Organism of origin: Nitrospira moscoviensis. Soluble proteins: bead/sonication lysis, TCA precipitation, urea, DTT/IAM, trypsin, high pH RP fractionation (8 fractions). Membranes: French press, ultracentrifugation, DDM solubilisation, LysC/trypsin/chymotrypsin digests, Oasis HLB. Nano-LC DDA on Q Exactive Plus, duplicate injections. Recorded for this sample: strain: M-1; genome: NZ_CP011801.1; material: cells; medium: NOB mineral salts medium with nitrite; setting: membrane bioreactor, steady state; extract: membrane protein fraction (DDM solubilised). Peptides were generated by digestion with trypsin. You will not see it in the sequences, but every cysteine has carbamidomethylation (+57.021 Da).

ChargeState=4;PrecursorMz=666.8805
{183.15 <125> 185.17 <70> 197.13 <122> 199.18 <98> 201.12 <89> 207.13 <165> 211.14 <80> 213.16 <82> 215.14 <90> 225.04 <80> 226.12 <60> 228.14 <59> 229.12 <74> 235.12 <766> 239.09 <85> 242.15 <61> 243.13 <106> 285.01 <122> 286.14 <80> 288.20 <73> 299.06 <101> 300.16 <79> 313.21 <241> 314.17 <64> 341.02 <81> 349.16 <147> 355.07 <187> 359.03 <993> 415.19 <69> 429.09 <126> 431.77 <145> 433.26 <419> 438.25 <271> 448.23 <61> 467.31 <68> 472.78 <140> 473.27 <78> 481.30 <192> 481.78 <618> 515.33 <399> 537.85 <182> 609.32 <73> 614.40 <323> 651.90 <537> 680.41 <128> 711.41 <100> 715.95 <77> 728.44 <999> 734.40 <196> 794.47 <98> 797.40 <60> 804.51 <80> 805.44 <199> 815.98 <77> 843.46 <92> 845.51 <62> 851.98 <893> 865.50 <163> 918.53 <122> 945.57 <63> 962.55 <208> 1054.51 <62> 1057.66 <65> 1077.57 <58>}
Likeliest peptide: RREPPLLVILDGVEDPHNVGAVLR
Confidence in the match: 99%
PTMs: none
Molecular formula: C118H198N36O34
Calculated monoisotopic mass: 2663.4871 Da
Explained intensity: 67%
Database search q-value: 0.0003
Source protein: Putative TrmH family tRNA/rRNA methyltransferase YacO (yacO, A0A0K2GJM8)
Position in protein: 98-121
Order not shown by the fragments: E3-L7, L10-D11, V13-E14, G20-V22, L23-R24
Labelled peaks: 183.15 -> int(PL-CO), 185.17 -> int(LV-CO), 201.12 -> int(LD-CO), 207.13 -> int(PH-CO), 211.14 -> int(PL), 213.16 -> int(LV), 228.14 -> int(VGA), 229.12 -> int(LD), 235.12 -> int(PH), 286.14 -> int(LDG), 288.20 -> y2+, 313.21 -> b2+, 349.16 -> int(PHN), 431.77 -> b7++, 433.26 -> y8++, 448.23 -> int(PHNV), 472.78 -> b8-NH3++, 473.27 -> y9-NH3++, 481.30 -> b8++, 481.78 -> y9++, 515.33 -> y5+, 537.85 -> b9++, 614.40 -> y6+, 651.90 -> b11++, 680.41 -> b12++, 711.41 -> y7-NH3+, 728.44 -> y7+, 794.47 -> b14++, 843.46 -> b15-NH3++, 845.51 -> b7-NH3+, 851.98 -> b15++, 865.50 -> y8+, 962.55 -> y9+, 1057.66 -> b9-NH3+, 1077.57 -> y10+